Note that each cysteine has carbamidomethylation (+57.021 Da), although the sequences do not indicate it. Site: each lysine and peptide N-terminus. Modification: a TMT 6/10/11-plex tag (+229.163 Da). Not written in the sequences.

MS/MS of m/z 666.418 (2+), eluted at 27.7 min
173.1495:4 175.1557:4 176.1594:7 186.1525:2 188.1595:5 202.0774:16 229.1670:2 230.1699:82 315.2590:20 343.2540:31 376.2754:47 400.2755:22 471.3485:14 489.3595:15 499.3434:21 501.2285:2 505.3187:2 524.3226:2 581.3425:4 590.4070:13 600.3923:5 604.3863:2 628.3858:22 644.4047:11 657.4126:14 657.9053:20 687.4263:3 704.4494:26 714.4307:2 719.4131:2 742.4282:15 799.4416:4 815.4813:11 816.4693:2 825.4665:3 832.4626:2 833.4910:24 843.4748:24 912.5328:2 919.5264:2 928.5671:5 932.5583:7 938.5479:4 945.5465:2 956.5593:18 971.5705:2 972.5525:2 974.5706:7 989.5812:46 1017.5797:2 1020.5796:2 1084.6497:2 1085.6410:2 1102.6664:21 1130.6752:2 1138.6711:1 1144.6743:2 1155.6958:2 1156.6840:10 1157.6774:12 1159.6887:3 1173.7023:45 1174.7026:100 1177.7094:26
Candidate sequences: {"LGVENTIK": 0.99}
Calculated mass: 1330.8226 Da; Intensity explained: 62%; Bonds covered: 7 of 7; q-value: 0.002; Residues whose order the peaks leave open: none
Identified fragments: 376.2754 y(1); 489.3595 y(2); 590.4070 y(3); 704.4494 y(4); 833.4910 y(5); 932.5583 y(6); 989.5812 y(7); 343.2540 b(1); 400.2755 b(2); 499.3434 b(3); 628.3858 b(4); 742.4282 b(5); 843.4748 b(6); 956.5593 b(7); 687.4263 y(4)-NH3; 815.4813 y(5)-H2O; 816.4693 y(5)-NH3; 971.5705 y(7)-H2O; 972.5525 y(7)-NH3; 825.4665 b(6)-H2O; 938.5479 b(7)-H2O; 315.2590 a(1); 471.3485 a(3); 600.3923 a(4); 714.4307 a(5); 928.5671 a(7); 657.4126 precursor-H2O++; 657.9053 precursor-NH3++; 230.1699 cleaved tag

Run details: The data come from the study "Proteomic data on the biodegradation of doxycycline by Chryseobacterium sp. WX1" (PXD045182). The sample comes from Chryseobacterium sp. P567. Sample details: strain: WX1; material: cells; time: 24 h; medium: doxycycline degradation medium. Protease used: trypsin. Mass spectrometer: Orbitrap Exploris 480. Fragmentation method: HCD.